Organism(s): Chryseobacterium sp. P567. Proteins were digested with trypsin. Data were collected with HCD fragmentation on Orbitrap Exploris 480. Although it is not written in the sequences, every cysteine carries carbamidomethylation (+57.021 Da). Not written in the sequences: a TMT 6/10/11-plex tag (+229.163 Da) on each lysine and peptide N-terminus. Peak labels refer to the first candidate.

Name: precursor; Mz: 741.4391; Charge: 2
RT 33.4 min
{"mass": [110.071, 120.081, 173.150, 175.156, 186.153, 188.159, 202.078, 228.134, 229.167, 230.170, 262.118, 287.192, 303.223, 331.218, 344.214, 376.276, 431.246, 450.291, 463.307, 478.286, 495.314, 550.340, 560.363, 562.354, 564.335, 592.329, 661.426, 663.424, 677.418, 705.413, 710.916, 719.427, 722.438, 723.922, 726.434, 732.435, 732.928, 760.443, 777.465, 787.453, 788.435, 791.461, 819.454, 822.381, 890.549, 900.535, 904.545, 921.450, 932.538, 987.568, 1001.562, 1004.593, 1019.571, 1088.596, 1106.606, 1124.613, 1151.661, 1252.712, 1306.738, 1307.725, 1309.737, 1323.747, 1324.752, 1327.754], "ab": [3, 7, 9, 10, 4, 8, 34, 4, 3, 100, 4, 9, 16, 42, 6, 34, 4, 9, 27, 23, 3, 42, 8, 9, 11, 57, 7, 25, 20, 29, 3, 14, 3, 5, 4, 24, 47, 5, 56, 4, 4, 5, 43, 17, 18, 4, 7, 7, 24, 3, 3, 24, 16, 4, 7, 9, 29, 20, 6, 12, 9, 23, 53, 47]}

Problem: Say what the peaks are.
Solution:
ion	m/z
y(1) +K	376.28
y(2) +S	463.31
y(3) +S	550.34
y(4) +L	663.42
y(5) +N	777.47
y(6) +I	890.55
y(7) +N	1004.59
y(8) +F	1151.66
b(1) +T	331.22
b(2) +F	478.29
b(3) +N	592.33
b(4) +I	705.41
b(5) +N	819.45
b(6) +L	932.54
b(7) +S	1019.57
b(8) +S	1106.61
y(5)-NH3	760.44
y(7)-NH3	987.57
b(7)-H2O	1001.56
b(8)-H2O	1088.60
a(1)	303.22
a(2)	450.29
a(3)	564.34
a(4)	677.42
a(5)	791.46
a(6)	904.55
precursor-H2O^2	732.44
precursor-NH3^2	732.93
internal NI	228.13
internal FN	262.12
Imm-F	120.08
cleaved tag	230.17

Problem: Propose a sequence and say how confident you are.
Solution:
1. TFNINLSSK - 0.99

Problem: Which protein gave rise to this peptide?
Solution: PorT family protein (EU348_13540, A0A411DPB4, Chryseobacterium indologenes), residues 23 to 31.

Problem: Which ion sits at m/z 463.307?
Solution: m/z 463.307: y(2), the last 2 residues (SK), charge 1+.

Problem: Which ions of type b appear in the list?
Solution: b1, b2, b3, b4, b5, b6, b7 and b8.

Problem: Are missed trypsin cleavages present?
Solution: Zero missed sites.